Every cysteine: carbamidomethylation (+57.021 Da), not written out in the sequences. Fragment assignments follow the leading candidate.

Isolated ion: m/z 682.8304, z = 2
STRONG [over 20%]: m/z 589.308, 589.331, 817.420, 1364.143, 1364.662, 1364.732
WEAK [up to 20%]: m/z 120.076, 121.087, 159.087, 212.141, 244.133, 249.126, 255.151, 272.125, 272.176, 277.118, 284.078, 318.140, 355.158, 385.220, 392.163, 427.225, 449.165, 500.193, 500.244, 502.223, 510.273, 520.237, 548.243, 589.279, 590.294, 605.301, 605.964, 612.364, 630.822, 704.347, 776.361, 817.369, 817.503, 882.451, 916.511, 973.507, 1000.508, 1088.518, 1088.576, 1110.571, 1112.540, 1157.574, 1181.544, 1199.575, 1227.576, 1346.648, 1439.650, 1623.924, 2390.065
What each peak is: y2 at 272.176, y5 at 589.308, y6 at 704.347, y7 at 817.420, y9 at 973.507, y10 at 1088.518, b2 at 277.118, b4 at 449.165, b5 at 548.243, b7 at 776.361, y11-H2O at 1199.575, a2 at 249.126, a5 at 520.237, DGV internal at 272.125
Proposed sequence: FEDGVLDPGYPR [0.99]
Chemical formula: C62H89N15O20; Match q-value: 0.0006; Taxon: Mus musculus; Order not shown by the fragments: F1-E2, P8-Y10, P11-R12

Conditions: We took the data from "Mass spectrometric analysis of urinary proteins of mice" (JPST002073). The sample was taken from Mus musculus. Sample details: material: urine. The enzyme used for digestion was trypsin. Spectrometer: TripleTOF 5600.